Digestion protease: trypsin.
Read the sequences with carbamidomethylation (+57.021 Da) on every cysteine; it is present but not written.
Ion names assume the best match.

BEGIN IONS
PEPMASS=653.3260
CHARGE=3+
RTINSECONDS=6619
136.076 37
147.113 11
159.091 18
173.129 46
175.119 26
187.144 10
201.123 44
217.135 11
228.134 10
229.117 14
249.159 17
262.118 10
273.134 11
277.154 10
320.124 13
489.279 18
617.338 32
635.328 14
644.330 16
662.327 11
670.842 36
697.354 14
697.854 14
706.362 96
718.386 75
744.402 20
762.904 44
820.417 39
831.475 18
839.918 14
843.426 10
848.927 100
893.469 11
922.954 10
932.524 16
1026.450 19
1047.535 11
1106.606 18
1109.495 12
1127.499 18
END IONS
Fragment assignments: y1 = 175.119; y4 = 489.279; y5 = 617.338; y6 = 718.386; y7 = 831.475; y8 = 932.524; y11++ = 635.328; y12++ = 670.842; y13++ = 706.362; y14++ = 762.904; y15++ = 820.417; y16++ = 848.927; b3 = 262.118; b11 = 1026.450; b12 = 1127.499; y12-NH3++ = 662.327; y13-H2O++ = 697.354; y13-NH3++ = 697.854; y16-H2O++ = 839.918; b12-H2O = 1109.495; int(SL-CO) = 173.129; int(SL) = 201.123; int(DI) = 229.117; int(FGD) = 320.124
Potential peptides:
1. GGFGDIAASLDTLTQNTVR with a sodium ion in place of a proton (+21.982 Da); the site is not settled: good